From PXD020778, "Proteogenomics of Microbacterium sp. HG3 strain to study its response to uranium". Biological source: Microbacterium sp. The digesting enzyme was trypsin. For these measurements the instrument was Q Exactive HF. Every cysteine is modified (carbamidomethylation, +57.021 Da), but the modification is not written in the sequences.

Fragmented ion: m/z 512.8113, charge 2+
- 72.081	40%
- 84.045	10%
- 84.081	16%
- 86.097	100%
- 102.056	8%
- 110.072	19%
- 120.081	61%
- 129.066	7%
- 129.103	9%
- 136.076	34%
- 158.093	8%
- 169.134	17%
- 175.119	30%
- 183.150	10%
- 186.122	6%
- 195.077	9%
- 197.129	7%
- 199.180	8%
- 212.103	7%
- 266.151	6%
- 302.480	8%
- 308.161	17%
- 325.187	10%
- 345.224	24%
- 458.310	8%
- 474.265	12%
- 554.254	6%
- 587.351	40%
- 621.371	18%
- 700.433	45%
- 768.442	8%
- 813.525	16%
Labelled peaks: 84.05 = imm. E-H2O | 86.10 = imm. L/I | 102.06 = imm. E | 158.09 = y1-NH3 | 175.12 = y1 | 195.08 = b2-NH3 | 212.10 = b2 | 308.16 = b3-NH3 | 325.19 = b3 | 345.22 = y3 | 474.27 = y4 | 587.35 = y5 | 700.43 = y6 | 813.53 = y7
Top hit: NPLILEGLR
ID confidence: 0.99
Other candidates: nothing close
Modifications: none; Monoisotopic mass: 1023.6077 Da; Mass error: +0.4 ppm; Backbone bonds with an ion: 6 of 8; Neutral mass: 1023.608 Da; Order not shown by the fragments: N1-P2, G7-L8